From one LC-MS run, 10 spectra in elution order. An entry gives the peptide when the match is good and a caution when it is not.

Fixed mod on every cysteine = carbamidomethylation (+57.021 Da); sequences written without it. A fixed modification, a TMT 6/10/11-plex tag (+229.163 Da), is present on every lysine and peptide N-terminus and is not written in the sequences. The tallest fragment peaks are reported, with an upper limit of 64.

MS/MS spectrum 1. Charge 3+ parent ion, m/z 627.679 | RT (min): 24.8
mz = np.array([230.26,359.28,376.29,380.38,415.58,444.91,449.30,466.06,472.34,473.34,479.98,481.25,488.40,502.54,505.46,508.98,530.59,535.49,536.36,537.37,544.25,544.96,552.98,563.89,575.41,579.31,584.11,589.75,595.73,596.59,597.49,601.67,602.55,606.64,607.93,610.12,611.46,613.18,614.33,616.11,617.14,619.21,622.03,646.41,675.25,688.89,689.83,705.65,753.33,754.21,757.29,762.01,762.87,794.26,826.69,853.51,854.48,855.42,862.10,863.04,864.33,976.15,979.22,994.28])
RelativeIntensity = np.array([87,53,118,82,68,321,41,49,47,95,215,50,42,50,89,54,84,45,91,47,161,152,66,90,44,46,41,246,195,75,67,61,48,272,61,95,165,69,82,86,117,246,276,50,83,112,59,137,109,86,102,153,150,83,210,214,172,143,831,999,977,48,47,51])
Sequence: ELKEECEEK
ID confidence: firm, 99%
Order not shown by the fragments: K3-E4, C6-E7
Explained peaks: y1 (376.29); b2 (472.34); b4^2 (479.98); y2 (505.46); b5^2 (544.25); parent-H2O^3 (622.03); b7^2 (688.89); y7^2 (705.65); y8^2 (762.01); y4 (794.26)

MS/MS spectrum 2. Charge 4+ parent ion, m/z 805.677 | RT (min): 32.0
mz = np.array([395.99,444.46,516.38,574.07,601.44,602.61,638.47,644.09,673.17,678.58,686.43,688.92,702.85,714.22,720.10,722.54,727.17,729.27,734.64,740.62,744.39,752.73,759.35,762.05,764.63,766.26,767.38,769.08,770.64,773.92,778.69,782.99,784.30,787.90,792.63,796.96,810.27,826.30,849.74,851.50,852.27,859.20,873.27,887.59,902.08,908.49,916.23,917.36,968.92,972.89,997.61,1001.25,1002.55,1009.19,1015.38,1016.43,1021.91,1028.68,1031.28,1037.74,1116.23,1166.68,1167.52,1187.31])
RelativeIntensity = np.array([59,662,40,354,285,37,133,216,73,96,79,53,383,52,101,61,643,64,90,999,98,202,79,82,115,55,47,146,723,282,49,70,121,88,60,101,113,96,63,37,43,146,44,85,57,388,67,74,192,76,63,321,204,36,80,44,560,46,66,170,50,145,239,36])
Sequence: KGAGDGSDEEVDGKADGAEAKPAE
ID confidence: firm, 99%
Order not shown by the fragments: K1-D5, G6-S7, G13-K14, A15-D16, G17-E19, A20-K21, P22-E24
Explained peaks: b5^2 (444.46); b7^2 (516.38); b8^2 (574.07); b9^2 (638.47); b14^3 (678.58); b10^2 (702.85); b16^3 (740.62); y5 (744.39); b11^2 (752.73); b12^2 (810.27); b19^3 (826.30); y13^2 (859.20); b5 (887.59); y14^2 (908.49); b21^3 (968.92); y8 or b22^3 (1001.25); y16^2 (1037.74); y19^2 (1167.52)

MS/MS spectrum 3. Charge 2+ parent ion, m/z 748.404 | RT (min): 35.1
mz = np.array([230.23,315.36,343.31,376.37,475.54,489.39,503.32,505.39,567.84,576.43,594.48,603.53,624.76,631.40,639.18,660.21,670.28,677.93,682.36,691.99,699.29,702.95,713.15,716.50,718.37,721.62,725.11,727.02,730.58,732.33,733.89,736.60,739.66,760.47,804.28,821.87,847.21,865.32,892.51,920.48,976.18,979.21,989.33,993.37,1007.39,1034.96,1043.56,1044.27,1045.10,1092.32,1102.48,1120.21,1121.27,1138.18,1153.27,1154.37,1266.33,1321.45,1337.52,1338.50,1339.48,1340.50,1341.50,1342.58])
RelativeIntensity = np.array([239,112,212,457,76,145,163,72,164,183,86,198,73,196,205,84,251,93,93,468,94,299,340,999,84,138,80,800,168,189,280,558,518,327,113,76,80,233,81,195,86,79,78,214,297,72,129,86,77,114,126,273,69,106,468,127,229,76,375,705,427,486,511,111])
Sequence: LCQECSIK
ID confidence: firm, 99%
Order not shown by the fragments: none
Explained peaks: a1 (315.36); b1 (343.31); y1 (376.37); y2 (489.39); b2 (503.32); y3 (576.43); b3 (631.40); y4-H2O (718.37); a4 (732.33); y4 (736.60); parent-H2O^2 (739.66); b4 (760.47); y5-H2O (847.21); y5 (865.32); b5 (920.48); b6-H2O (989.33); y6 (993.37); b6 (1007.39); b7-H2O (1102.48); y7 (1153.27); y7 13C (1154.37)

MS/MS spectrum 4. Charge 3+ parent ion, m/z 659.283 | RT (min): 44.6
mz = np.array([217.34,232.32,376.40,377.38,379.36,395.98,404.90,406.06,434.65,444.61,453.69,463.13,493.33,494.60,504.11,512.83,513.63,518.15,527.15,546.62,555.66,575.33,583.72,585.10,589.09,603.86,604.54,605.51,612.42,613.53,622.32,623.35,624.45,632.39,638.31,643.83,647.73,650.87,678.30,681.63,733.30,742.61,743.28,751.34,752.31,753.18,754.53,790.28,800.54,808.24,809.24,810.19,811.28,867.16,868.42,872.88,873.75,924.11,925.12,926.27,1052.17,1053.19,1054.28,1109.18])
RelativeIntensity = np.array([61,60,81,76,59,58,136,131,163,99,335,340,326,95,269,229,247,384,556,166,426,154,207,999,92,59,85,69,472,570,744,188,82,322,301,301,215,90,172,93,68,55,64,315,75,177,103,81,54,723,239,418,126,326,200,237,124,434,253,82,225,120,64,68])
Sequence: M(+15.99)GGMEGPFGGGMENM(+15.99)GR
ID confidence: fair, 65%
Close rivals: MGGM(+15.99)EGPFGGGMENM(+15.99)GR - speculative, 30%
Explained peaks, assuming the first: y8^2 (434.65); a3 or y9^2 (463.13); y4 (493.33); b8^2 or y10-H2O^2 (527.15); b9^2 (555.66); b10^2 (583.72); y11^2 (585.10); b11^2 (612.42); y12^2 (613.53); y5 or b4 (622.32); y14^2 (743.28); b5 (751.34); b5 13C (752.31); y6 (753.18); b6-H2O or b14-H2O^2 (790.28); y16^2 (800.54); b6 (808.24); b6 13C (809.24); y7 (810.19); y7 13C (811.28); y8 (867.16); b15^2 (872.88); y9 (924.11); y9 13C (925.12); b9 (1109.18)

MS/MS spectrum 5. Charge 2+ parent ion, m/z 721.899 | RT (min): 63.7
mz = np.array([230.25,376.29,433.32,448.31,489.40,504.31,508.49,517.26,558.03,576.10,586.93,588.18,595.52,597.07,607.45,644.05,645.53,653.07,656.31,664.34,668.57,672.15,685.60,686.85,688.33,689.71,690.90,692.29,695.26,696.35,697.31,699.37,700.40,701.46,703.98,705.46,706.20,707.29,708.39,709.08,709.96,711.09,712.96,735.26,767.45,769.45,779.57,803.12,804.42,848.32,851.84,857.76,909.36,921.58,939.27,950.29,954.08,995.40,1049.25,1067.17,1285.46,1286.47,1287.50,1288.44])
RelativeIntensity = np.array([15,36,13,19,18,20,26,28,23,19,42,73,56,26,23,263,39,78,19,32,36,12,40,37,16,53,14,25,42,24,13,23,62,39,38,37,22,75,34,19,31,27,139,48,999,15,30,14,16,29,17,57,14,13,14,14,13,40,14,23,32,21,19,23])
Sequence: SMFIACAGK
ID confidence: good, 90%
Order not shown by the fragments: S1-M2, F3-I4
Explained peaks: y1 (376.29); y2 (433.32); y3 (504.31); y4 (664.34); parent-H2O^2 (712.96); y5 (735.26); b5 (779.57); y7 (995.40)

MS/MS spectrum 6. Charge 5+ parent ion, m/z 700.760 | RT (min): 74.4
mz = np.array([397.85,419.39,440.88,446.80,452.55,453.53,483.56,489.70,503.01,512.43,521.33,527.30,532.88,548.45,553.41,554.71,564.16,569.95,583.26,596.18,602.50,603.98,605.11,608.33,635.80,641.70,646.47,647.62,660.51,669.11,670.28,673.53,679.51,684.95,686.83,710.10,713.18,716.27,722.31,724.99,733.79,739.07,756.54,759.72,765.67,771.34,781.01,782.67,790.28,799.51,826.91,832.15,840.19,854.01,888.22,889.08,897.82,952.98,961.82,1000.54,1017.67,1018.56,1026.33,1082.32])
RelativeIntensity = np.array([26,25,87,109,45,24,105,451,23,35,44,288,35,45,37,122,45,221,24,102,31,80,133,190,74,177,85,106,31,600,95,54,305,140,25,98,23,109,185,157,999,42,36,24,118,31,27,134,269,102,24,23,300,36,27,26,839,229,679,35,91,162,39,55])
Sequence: RPVHGESDTEQLQDDDIETTKVEMLR
ID confidence: firm, 99%
Order not shown by the fragments: R1-T9, E10-Q11, I17-E18, T19-V22, M24-R26
Explained peaks: y3 (419.39); y4 (548.45); b13^3 (569.95); b9^2 (605.11); b14^3 (608.33); y14^3 (641.70); b15^3 (646.47); y15^3 (679.51); b16^3 (684.95); b11^2 (733.79); b18^3 (765.67); y11^2 (782.67); b12^2 (790.28); y12^2 (840.19); b13^2 (854.01); y13^2 (897.82); y14^2 (961.82)

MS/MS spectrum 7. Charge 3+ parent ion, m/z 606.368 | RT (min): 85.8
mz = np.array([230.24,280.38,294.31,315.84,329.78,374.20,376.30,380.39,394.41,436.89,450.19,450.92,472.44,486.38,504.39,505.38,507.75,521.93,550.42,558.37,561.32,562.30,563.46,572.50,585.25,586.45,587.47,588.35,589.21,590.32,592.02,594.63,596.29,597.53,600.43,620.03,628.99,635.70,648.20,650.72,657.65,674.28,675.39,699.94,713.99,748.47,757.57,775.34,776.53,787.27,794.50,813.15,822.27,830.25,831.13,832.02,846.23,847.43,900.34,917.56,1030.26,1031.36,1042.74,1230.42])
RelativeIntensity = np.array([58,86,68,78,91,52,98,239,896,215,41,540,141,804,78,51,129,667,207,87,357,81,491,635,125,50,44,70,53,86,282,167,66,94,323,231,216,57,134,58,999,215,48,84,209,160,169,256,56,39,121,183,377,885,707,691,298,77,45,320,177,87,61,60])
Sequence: KAELAATLGLSER
ID confidence: firm, 99%
Order not shown by the fragments: none
Explained peaks: b1^2 (294.31); b2^2 (329.78); y3-NH3 (374.20); b3^2 (394.41); y9-H2O^2 (450.19); b4^2 (450.92); b5^2 (486.38); y4 (504.39); b6^2 (521.93); y5 (561.32); y5 13C (562.30); b7-H2O^2 (563.46); b7^2 (572.50); parent-H2O^3 (600.43); b8-H2O^2 (620.03); b8^2 (628.99); b9^2 (657.65); y6 (674.28); y6 13C (675.39); b10^2 (713.99); b11-H2O^2 (748.47); b11^2 (757.57); y7 (775.34); y7 13C (776.53); b3 (787.27); b12-H2O^2 (813.15); b12^2 (822.27); y8 (846.23); y9 (917.56); b6 (1042.74); y12 (1230.42)

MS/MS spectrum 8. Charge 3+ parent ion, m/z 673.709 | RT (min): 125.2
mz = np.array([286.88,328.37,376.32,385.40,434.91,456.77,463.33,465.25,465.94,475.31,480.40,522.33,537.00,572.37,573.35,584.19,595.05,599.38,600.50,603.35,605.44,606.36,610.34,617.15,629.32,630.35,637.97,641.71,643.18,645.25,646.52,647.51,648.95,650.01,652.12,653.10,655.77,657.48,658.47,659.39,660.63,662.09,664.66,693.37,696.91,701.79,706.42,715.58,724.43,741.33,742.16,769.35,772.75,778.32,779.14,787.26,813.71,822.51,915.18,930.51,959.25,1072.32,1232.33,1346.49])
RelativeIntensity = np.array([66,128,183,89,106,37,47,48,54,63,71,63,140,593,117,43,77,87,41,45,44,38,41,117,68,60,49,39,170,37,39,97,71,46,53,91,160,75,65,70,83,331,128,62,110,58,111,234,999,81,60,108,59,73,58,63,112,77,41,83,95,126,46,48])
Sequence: LGQLSCALCNTPVK
ID confidence: firm, 99%
Order not shown by the fragments: L1-S5, C6-A7
Explained peaks: y1 (376.32); y2 (475.31); b7^2 (480.40); b8^2 (537.00); y3 (572.37); y3 13C (573.35); b9^2 (617.15); y9^2 (646.52); b10-H2O^2 (664.66); b11^2 (724.43); y5-H2O (769.35); b12^2 (772.75); y5 (787.26); b13^2 (822.51); y6-NH3 (930.51); b7 (959.25); b8 (1072.32); b9 (1232.33); b10 (1346.49)

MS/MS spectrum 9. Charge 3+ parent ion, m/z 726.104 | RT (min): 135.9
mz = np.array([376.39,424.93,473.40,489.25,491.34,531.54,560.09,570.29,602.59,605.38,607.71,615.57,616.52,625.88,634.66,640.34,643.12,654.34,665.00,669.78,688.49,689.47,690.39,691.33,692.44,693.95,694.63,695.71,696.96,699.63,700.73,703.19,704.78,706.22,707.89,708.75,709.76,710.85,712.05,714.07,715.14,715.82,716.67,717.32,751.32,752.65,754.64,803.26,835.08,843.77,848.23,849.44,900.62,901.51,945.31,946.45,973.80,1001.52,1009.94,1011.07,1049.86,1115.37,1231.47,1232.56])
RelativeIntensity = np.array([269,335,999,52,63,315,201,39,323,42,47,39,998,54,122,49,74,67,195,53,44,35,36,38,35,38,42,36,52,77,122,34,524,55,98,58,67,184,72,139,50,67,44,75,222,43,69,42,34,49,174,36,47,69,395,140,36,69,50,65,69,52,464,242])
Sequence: LKVFDGIPPPYDK
ID confidence: firm, 99%
Order not shown by the fragments: L1-D5, Y11-K13
Explained peaks: y4^2 or y1 (376.39); y5^2 (424.93); y6^2 (473.40); b5^2 (531.54); b6^2 (560.09); b7^2 (616.52); y3 (654.34); b8^2 (665.00); b9-H2O^2 or b9-NH3^2 (704.78); y4 (751.32); y5 (848.23); y6 (945.31); y8 (1115.37); b7 (1231.47); b7 13C (1232.56)

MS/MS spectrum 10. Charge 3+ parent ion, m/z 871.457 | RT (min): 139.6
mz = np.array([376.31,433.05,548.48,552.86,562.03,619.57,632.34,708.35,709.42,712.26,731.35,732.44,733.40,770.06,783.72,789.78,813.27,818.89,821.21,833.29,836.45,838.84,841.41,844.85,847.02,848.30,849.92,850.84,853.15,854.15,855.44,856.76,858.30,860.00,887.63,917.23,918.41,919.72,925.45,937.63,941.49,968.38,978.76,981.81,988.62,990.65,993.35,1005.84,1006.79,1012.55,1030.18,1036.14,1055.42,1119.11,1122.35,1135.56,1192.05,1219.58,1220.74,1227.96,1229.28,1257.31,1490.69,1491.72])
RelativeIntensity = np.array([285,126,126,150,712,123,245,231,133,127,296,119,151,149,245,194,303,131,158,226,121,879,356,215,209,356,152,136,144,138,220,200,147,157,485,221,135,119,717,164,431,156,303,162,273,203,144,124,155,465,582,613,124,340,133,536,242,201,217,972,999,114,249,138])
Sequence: ICEVWACNLDEEMKK
ID confidence: firm, 99%
Order not shown by the fragments: C7-L9, E11-K14
Explained peaks: y1 (376.31); y5^2 (562.03); y6^2 (619.57); b3 (632.34); b4 (731.35); b4 13C (732.44); y8^2 or y2 (733.40); y9^2 (813.27); y10^2 (848.30); y11^2 (941.49); b6 (988.62); y13^2 (1055.42); b14^2 (1119.11); y14^2 (1135.56); b10 (1490.69); b10 13C (1491.72)

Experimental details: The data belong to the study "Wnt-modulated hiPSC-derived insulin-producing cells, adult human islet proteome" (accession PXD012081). Sample organism: Homo sapiens. The study tests whether modulating Wnt signalling (WNT3A, WNT4, WNT5A, WNT5B, WNT5A plus WNT5B, or the tankyrase inhibitor G007-LK) helps hiPSC-derived stage 7 insulin-producing cells mature toward adult human islets. Cells from three hiPSC lines at stages S6, S7 day 7, S7 day 14 and Wnt-modulated S7 cells, together with pooled adult human islets, were compared by TMT 11-plex global proteomics. Each LC-MS run is one basic-pH fraction of a multiplexed pool, so each run holds all conditions. For digestion, trypsin was used. Note that the data were acquired on Orbitrap Fusion with CID fragmentation. The fragment scans are low resolution (about ±0.5 m/z).